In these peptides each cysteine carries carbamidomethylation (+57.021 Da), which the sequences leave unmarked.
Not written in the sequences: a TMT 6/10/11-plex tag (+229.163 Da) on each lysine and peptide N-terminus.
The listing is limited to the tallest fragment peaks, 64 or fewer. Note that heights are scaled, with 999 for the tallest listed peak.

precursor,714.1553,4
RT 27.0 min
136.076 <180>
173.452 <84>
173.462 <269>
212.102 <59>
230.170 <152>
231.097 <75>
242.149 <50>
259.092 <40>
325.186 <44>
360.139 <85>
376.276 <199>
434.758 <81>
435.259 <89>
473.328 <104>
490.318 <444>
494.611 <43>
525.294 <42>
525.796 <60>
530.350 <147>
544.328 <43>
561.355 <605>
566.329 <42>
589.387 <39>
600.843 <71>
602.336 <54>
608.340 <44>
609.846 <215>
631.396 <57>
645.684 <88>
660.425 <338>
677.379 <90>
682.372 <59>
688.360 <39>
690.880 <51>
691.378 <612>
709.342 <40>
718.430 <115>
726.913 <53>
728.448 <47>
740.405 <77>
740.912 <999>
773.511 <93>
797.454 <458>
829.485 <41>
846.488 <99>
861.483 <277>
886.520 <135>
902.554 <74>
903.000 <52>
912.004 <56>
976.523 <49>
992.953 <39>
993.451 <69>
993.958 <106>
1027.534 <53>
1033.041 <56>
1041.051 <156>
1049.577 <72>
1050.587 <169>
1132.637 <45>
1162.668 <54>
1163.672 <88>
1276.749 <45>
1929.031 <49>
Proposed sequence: KQGGSQSSYVLQTEELVANK (99%)
Chemical formula: C116[13C]12H212N29[15N]3O40
Precursor mass error: +2.4 ppm
Bond coverage: 13 of 19
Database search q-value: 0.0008
Source protein: Semenogelin-1 (SEMG1, P04279)
Residues: 186-205
Precursor neutral mass: 2852.592 Da
Order not shown by the fragments: K1-S7
Annotated peaks:
b10++	740.912
b9++	691.378
y3	561.355
b11++	797.454
y2	490.318
y4	660.425
b12++	861.483
b8++	609.846
y1	376.276
Y immonium	136.076
b15++	1041.051
tag ion	230.170
y5	773.511
int(TEE)	360.139
int(TE)	231.097
y6	902.554
b8-H2O++	600.843
b9-H2O++	682.372
y17-NH3++	1033.041
b13++	912.004
b13-H2O++	903.000
int(LQ)	242.149
b14++	976.523
y8	1132.637
y3-NH3	544.328
b7++	566.329
int(EE)	259.092

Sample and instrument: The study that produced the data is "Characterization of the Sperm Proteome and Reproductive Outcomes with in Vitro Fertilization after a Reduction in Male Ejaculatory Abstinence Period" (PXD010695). The sample was taken from Homo sapiens. Sperm proteins digested with trypsin; label-free LC-MS/MS proteomics and analysis of lysine modifications (trimethyl, butyryl, propionyl, malonyl). Sample details: material: sperm from semen; clinical group: normal. Proteins were proteolysed with trypsin. Fragment spectra were generated by HCD and measured on Orbitrap Fusion.